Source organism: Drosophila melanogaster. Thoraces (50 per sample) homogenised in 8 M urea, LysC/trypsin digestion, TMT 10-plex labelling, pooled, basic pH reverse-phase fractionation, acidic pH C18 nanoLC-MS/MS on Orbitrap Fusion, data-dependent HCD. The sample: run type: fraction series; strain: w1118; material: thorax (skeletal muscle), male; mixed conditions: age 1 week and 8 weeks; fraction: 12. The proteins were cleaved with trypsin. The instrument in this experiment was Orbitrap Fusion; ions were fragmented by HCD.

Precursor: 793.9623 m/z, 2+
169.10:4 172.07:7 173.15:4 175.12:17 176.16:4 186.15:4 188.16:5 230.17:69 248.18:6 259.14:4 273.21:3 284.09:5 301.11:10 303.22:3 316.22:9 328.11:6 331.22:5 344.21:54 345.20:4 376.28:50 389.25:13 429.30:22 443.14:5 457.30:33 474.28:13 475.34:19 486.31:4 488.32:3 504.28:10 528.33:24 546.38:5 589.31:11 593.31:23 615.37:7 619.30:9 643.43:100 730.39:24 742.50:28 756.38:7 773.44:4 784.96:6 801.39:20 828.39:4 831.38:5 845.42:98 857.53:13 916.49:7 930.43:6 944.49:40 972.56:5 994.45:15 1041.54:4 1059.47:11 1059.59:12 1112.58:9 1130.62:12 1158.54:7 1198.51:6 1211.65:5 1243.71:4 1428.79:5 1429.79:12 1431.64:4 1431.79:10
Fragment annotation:
ion	m/z
y1	376.28
y2	475.34
y3	546.38
y4	643.43
y5	742.50
y6	857.53
y7	972.56
y8	1059.59
y9	1130.62
y10	1243.71
b1	344.21
b2	457.30
b3	528.33
b4	615.37
b5	730.39
b6	845.42
b7	944.49
b8	1041.54
b9	1112.58
b10	1211.65
b6-NH3	828.39
a1	316.22
a2	429.30
a7	916.49
precursor-H2O 2+	784.96
int. PA	169.10
tag ion	230.17
Suggested sequence: [TMT6plex]-NIASDDVPAVK[TMT6plex] - almost certain
Modifications: a TMT 6/10/11-plex tag on the N-terminus and a TMT 6/10/11-plex tag on K11
Chemical formula: C64[13C]8H121N15[15N]2O22
Calculated mass: 1585.9081 Da
Error: +1.2 ppm
Bond coverage: 10 of 10
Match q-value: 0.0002
Protein: LD13895p (velo, Q9VRY4)
Protein's organism: Drosophila melanogaster
Neutral mass: 1585.910 Da